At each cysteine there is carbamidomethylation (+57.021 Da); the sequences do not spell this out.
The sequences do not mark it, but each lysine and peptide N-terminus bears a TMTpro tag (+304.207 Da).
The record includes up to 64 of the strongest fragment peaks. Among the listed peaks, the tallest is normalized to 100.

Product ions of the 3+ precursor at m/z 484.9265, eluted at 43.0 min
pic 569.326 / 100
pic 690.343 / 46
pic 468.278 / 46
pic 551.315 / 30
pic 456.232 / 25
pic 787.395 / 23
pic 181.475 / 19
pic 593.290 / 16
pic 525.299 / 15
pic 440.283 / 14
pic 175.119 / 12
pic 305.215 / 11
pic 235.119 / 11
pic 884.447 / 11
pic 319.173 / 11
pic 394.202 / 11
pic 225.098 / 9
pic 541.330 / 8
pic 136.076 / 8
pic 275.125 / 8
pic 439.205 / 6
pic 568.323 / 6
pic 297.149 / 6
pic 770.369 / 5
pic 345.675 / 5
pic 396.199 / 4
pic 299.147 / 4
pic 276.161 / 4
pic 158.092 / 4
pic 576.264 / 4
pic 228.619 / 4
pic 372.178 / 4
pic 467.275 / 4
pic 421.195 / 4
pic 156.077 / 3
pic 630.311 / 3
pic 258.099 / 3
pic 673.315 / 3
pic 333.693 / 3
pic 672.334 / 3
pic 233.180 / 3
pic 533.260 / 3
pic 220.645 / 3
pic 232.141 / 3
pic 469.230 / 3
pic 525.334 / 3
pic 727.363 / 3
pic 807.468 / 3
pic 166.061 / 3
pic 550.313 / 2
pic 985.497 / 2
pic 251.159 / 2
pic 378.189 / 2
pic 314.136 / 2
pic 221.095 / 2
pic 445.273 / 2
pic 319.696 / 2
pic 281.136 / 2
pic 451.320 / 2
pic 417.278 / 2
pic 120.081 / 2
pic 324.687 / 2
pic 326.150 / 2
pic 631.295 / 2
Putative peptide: YTPPPHHSGR
Match confidence: 99%
Competing matches: -
Calculated mass: 1451.7594 Da
Precursor mass error: -1.2 ppm
Intensity explained: 79%
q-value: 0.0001
Protein: NADH dehydrogenase [ubiquinone] iron-sulfur protein 5 (Ndufs5, Q99LY9)
Position in protein: 92-101
Species: Mus musculus
Order not fixed by the main ion series: none
Assignments: 136.076 (imm Y), 158.092 (y1-NH3), 175.119 (y1), 225.098 (int. HS), 228.619 (y4²⁺), 232.141 (y2), 235.119 (int. PH), 275.125 (int. HH), 297.149 (y5²⁺), 305.215 (cleaved tag), 319.173 (y3), 345.675 (y6²⁺), 372.178 (int. PHH), 394.202 (y7²⁺), 439.205 (y4-NH3), 440.283 (a1), 456.232 (y4), 468.278 (b1), 469.230 (int. PPHH), 541.330 (a2), 551.315 (b2-H2O), 569.326 (b2), 576.264 (y5-NH3), 593.290 (y5), 672.334 (y6-H2O), 673.315 (y6-NH3), 690.343 (y6), 770.369 (y7-NH3), 787.395 (y7), 884.447 (y8), 985.497 (y9)

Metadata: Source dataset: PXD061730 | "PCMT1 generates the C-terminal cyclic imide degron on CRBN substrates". The study's record names Homo sapiens and Mus musculus. Digestion protease: trypsin. MS instrument: Orbitrap Eclipse | fragmentation: HCD.